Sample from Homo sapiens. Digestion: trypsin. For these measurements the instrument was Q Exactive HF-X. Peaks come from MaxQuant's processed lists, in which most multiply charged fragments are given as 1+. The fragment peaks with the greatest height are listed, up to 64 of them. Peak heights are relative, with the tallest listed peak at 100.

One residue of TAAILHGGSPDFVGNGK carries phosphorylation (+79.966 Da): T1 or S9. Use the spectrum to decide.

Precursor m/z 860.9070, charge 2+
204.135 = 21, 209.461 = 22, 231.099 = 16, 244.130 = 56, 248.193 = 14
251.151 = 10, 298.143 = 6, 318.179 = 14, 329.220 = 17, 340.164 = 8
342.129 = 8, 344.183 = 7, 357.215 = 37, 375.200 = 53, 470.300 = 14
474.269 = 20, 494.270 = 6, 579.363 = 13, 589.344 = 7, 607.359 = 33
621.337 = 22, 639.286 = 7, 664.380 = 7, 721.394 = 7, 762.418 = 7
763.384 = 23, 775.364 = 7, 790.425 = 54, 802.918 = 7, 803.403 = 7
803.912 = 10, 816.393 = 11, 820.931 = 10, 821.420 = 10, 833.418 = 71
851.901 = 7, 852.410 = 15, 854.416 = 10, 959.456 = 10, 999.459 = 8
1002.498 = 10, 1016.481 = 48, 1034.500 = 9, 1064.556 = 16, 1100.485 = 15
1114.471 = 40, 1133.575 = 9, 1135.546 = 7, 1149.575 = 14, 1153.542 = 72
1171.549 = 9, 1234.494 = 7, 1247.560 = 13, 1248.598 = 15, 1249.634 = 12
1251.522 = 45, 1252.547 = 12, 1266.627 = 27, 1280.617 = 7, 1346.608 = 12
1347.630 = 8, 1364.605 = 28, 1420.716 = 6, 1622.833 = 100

Looking at b3 at 244.130, y11 at 1114.471 and y12 at 1251.522, the match is with S9, not with T1. S9 is the site: TAAILHGGS(ph)PDFVGNGK.

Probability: 0.99
Interpreted peaks: 1153.542: y12-H3PO4 | 833.418: y8 | 244.130: b3 | 790.425: b9-H3PO4 | 375.200: y4 | 1016.481: y11-H3PO4 | 1251.522: y12 | 1114.471: y11 | 357.215: b4 | 607.359: b6 | 1364.605: y13 | 1266.627: y13-H3PO4 | 621.337: y6 | 204.135: y2 | 474.269: y5 | 329.220: a4 | 1100.485: b11 | 1149.575: b12-H3PO4 | 318.179: y3 | 470.300: b5 | 1247.560: b12 | 579.363: a6 | 1346.608: b13 | 816.393: y8-NH3 | 1002.498: b11-H3PO4 | 251.151: LH internal | 959.456: y10-H3PO4 | 664.380: b7 | 589.344: b6-H2O | 721.394: b8 | 851.901: parent-H2O++ | 1234.494: y12-NH3